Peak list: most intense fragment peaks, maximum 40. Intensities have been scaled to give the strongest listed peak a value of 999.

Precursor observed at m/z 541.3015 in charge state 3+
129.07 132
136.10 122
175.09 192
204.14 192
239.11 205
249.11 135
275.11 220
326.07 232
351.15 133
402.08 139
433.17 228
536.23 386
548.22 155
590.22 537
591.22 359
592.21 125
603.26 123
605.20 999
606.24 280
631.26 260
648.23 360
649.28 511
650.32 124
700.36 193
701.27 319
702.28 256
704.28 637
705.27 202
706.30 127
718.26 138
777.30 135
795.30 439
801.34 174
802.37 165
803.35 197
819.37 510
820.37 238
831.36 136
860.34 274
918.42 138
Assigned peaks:
y1-H2O 129.07
y2 204.14
b2 239.11
y3 275.11
b3 326.07
y9^2+ 402.08
y5 433.17
b5 536.23
y6 548.22
y7 605.20
y7 iso1 606.24
b6-H2O 631.26
b6 649.28
b6 iso1 650.32
y8 704.28
y8 iso1 705.27
b8-H2O 801.34
y9 803.35
b8 819.37
b8 iso1 820.37
y10 860.34
b9 918.42
First choice: THSPIILGVVGDSAAGK
Chance of being right: 99%
Next best: none found
PTMs: none
Monoisotopic mass: 1620.8835 Da
Share of listed intensity explained: 62%
From protein: Phosphoribulokinase/uridine kinase (Tery_1845, Q114H3)
Order not fixed by the main ion series: T1-H2, P4-I5, S13-A14, G16-K17

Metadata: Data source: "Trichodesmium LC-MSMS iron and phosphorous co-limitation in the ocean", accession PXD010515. The origin of the sample is Trichodesmium erythraeum IMS101. The sample: strain: IMS101. enzyme=trypsin. Instrument used: Orbitrap Fusion. Fragment masses are of low resolution, good to about 0.5 m/z.